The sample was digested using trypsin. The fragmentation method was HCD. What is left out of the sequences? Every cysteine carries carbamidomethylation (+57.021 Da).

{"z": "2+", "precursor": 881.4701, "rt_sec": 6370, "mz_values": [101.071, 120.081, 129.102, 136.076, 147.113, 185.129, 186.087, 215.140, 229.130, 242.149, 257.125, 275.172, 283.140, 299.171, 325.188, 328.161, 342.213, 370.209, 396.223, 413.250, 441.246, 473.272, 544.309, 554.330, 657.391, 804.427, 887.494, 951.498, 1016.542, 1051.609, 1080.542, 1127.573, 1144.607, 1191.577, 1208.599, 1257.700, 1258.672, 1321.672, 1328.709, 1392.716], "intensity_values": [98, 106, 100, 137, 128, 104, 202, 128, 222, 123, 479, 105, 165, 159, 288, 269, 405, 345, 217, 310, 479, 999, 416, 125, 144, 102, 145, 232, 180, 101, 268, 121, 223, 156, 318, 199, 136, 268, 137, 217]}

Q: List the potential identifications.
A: AGGALALQEFM[Oxidation]IAPTGAK
Match probability: 99%

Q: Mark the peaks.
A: 101.071 = a2, 120.081 = F immonium, 129.102 = y1-H2O, 147.113 = y1, 185.129 = int(AL), 186.087 = b3, 229.130 = a4, 242.149 = int(LQ), 257.125 = b4, 275.172 = y3, 299.171 = int(GGAL), 342.213 = a5, 370.209 = b5, 413.250 = a6, 441.246 = b6, 473.272 = y5, 544.309 = y6, 554.330 = b7, 657.391 = y7, 804.427 = y8, 887.494 = y9-CH4SO, 951.498 = y9, 1016.542 = y10-CH4SO, 1080.542 = y10, 1144.607 = y11-CH4SO, 1191.577 = y11-NH3, 1208.599 = y11, 1321.672 = y12, 1392.716 = y13

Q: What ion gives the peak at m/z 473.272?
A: m/z 473.272: y5, the last 5 residues (PTGAK), charge 1+.

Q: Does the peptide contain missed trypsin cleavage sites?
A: The peptide contains none.